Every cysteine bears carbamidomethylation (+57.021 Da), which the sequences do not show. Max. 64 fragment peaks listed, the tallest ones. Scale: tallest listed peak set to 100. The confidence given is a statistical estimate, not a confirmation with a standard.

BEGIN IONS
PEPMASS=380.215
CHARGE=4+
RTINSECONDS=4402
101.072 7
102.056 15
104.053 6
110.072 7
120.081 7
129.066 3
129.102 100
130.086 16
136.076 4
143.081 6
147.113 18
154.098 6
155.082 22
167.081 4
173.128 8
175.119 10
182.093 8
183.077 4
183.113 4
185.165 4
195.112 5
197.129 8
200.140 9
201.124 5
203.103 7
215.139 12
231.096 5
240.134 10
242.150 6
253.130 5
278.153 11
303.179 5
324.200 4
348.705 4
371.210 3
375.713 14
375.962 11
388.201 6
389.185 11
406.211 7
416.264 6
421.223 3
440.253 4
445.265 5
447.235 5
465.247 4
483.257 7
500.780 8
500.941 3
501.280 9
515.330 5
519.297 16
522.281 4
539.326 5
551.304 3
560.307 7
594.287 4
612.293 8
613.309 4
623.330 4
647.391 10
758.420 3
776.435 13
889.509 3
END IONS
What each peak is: 101.072 a1 | 102.056 imm E | 104.053 imm M | 129.102 y1-H2O | 130.086 y1-NH3 | 147.113 y1 | 182.093 b2-H2O | 183.077 b2-NH3 | 253.130 b3-H2O | 278.153 y2 | 324.200 y5²⁺ | 375.713 parent-H2O⁴⁺ | 375.962 parent-NH3⁴⁺ | 388.201 y3-H2O | 389.185 y3-NH3 | 406.211 y3 | 440.253 y11³⁺ | 445.265 y7²⁺ | 483.257 b5-NH3 | 500.780 y8-H2O²⁺ | 501.280 y8-H2O²⁺ 13C | 519.297 y4 | 551.304 y9-H2O²⁺ | 560.307 y9²⁺ | 612.293 b6-NH3 | 647.391 y5 | 758.420 y6-H2O | 776.435 y6 | 889.509 y7
Shortlist:
  QAAKTEIEKLQMK - 0.99
Modifications: none
Molecular formula: C65H116N18O21S
Bond coverage: 9 of 12
Source protein: Proteasome subunit alpha type-3 (PSMA3, P25788)
Taxon: Homo sapiens
Measured neutral mass: 1516.831 Da
Order taken from the database: Q1-A2, A3-K4, T5-E6

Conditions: The sample was prepared from Homo sapiens. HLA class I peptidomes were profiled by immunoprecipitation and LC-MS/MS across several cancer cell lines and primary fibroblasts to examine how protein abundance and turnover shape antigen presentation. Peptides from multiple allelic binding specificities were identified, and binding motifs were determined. Tandem mass spectra were obtained by HCD.